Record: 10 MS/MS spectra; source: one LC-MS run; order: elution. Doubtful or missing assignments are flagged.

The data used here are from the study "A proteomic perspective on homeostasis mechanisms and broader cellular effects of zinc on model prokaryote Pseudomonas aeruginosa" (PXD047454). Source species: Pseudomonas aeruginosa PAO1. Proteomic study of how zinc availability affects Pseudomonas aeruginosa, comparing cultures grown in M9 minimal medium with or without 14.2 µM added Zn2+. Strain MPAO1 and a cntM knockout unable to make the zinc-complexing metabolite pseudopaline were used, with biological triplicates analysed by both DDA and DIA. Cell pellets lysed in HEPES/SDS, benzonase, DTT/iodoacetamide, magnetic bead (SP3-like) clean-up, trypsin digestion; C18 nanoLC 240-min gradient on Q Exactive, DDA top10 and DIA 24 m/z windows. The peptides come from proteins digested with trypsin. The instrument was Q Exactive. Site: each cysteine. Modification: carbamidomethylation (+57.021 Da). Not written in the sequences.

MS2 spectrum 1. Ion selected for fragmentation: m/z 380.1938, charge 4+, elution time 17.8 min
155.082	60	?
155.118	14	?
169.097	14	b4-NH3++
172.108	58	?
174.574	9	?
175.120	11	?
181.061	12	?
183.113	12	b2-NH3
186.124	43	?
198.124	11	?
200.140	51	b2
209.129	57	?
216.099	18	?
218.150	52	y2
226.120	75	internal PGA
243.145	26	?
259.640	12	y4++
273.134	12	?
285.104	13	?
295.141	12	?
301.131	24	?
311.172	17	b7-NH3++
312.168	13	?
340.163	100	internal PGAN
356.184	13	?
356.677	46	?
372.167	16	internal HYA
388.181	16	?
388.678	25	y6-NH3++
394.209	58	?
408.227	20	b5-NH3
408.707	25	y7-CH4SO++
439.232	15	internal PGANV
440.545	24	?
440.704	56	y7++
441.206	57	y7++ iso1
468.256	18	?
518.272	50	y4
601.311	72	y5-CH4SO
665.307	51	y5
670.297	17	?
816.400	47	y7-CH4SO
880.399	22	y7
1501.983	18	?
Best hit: AKPGANVSQM(+15.99)HYAK, probability 0.90
Modifications: oxidation on M10
Elemental formula: C65H104N20O20S
Protein match: Phosphomethylpyrimidine synthase (thiC, Q9HUJ2)

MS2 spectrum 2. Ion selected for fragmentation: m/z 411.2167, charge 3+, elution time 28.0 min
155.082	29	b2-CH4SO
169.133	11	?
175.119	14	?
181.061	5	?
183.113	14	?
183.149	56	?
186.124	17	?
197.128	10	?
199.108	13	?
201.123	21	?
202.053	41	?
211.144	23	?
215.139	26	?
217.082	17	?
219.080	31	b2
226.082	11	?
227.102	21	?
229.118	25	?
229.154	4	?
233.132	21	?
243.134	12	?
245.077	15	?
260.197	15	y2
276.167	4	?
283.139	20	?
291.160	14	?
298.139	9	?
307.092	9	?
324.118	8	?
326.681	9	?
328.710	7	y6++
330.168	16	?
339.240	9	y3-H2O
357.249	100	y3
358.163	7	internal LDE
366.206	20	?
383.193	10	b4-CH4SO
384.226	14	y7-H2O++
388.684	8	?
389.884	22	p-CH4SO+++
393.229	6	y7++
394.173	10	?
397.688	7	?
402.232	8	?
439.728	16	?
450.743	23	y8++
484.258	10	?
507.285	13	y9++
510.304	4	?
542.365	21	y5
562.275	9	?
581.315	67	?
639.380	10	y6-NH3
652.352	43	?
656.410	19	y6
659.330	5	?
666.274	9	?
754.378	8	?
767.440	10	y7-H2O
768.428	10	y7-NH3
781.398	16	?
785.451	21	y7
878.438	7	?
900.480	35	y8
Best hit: AM(+15.99)LDENGKPIK, probability 0.99
Modifications: oxidation on M2
Elemental formula: C52H90N14O18S
Protein match: Translation initiation factor IF-2 (infB, Q9HV55)

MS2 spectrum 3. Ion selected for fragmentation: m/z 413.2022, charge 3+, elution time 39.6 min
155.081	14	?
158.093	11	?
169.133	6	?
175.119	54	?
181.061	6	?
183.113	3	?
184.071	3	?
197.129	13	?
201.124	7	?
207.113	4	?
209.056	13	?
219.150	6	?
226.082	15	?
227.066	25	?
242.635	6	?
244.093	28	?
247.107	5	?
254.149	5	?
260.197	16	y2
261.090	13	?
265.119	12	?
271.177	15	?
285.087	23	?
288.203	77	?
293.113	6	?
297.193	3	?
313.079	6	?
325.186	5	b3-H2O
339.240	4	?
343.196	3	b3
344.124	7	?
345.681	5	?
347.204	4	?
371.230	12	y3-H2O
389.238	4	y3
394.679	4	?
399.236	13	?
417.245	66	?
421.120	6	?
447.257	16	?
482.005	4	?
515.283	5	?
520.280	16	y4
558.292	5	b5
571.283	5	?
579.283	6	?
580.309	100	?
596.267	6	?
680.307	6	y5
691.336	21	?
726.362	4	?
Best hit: KVDSQCMEIK, probability 0.90
Modifications: only the fixed ones
Elemental formula: C50H88N14O18S2
Protein match: Cyclic di-GMP-binding protein PA4395 (PA4395, Q9HW11)

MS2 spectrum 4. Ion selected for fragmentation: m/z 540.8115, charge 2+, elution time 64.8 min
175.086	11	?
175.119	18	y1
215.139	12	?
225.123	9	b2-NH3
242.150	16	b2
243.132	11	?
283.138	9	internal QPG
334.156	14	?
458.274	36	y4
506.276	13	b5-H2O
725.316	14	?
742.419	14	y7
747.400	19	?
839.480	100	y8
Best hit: LQPGQVPSVR, probability 0.90
Modifications: none
Elemental formula: C47H81N15O14
Protein match: Lipoprotein-releasing ABC transporter permease subunit (PA2986, Q9HZL8)

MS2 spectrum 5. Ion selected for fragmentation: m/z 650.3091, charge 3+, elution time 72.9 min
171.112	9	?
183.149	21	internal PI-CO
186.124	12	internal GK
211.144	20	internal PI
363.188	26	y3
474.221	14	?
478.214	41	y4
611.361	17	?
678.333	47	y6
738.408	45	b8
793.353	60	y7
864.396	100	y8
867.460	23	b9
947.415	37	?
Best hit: GADGKPIVEAM(+15.99)ADSIDSEK, probability 0.90
Modifications: oxidation on M11
Elemental formula: C80H133N21O33S
Protein match: Probable chemotaxis transducer (PA4633, Q9HVF8)

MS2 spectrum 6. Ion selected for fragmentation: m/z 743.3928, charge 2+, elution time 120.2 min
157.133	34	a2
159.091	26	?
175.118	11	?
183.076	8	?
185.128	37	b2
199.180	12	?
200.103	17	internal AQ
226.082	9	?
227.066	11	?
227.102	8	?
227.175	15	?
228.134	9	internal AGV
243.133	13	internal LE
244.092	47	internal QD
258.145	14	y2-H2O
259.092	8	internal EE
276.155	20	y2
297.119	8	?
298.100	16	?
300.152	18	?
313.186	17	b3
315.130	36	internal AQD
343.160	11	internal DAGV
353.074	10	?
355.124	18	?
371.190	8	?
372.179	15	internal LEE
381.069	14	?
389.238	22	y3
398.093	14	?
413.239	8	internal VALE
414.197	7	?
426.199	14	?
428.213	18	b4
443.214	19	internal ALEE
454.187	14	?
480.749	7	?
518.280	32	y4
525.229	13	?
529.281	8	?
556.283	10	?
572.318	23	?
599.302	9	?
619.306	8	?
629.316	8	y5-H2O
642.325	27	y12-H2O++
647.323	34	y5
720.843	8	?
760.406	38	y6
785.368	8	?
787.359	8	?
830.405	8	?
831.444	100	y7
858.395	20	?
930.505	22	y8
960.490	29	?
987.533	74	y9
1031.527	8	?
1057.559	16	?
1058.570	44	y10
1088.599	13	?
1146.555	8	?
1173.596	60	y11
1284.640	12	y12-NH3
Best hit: LAQDAGVALEEIEK, probability 0.99
Modifications: none
Elemental formula: C64H108N16O24
Protein match: Protein PilJ (pilJ, P42257)

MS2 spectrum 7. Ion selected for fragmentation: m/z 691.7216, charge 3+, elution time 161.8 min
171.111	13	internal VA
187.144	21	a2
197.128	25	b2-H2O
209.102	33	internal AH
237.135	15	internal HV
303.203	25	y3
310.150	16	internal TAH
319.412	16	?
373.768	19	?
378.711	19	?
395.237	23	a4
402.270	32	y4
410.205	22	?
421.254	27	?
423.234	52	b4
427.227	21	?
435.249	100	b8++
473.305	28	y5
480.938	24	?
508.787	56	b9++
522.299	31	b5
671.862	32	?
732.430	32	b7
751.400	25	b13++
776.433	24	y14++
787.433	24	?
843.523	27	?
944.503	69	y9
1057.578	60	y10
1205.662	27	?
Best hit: LTAHVPLHFINEEVAVGVK, probability 0.99
Modifications: none
Elemental formula: C96H153N25O26
Protein match: Large ribosomal subunit protein bL25 (rplY, Q9HVC4)

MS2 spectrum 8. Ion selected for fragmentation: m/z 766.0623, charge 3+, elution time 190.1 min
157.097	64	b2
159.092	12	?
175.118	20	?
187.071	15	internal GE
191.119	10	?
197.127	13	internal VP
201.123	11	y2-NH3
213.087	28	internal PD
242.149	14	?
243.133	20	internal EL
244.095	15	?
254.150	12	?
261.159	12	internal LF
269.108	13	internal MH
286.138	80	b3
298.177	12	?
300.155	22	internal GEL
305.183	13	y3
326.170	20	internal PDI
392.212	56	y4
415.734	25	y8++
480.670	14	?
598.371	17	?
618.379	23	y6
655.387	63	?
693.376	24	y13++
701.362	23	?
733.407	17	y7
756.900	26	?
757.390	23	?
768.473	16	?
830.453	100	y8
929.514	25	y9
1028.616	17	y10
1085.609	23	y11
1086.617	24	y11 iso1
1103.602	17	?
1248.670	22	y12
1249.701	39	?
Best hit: VGELFAYMHYGVVPDILSSAK, probability 0.99
Modifications: none
Elemental formula: C107H162N24O30S
Protein match: Succinylornithine transaminase/acetylornithine aminotransferase (aruC, O30508)

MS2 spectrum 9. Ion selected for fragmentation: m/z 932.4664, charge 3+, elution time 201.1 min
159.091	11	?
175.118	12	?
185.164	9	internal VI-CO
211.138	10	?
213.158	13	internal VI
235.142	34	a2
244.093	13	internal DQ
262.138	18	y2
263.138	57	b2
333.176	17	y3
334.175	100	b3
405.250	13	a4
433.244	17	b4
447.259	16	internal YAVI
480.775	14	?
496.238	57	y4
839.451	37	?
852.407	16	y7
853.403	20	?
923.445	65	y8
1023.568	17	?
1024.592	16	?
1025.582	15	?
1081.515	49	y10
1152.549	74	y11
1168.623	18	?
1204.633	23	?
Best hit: VYAVISDLGASGAYYIASAADQIYADK, probability 0.90
Modifications: none
Elemental formula: C127H191N29O42
Protein match: Probable peptidase (PA2973, Q9HZN1)

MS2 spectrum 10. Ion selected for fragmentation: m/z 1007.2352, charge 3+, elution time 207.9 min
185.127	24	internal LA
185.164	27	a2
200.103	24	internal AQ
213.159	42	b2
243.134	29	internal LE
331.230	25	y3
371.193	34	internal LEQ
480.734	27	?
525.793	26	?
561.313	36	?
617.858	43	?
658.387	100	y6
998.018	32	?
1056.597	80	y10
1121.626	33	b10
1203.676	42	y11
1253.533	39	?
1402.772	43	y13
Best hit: IVLEQPQELALAAQLAQFGDLINNVALK, probability 0.45 / IVLEQPQELALAAQLAQFGDLLNNVALK, probability 0.45
The I/L forms fit the peaks equally well.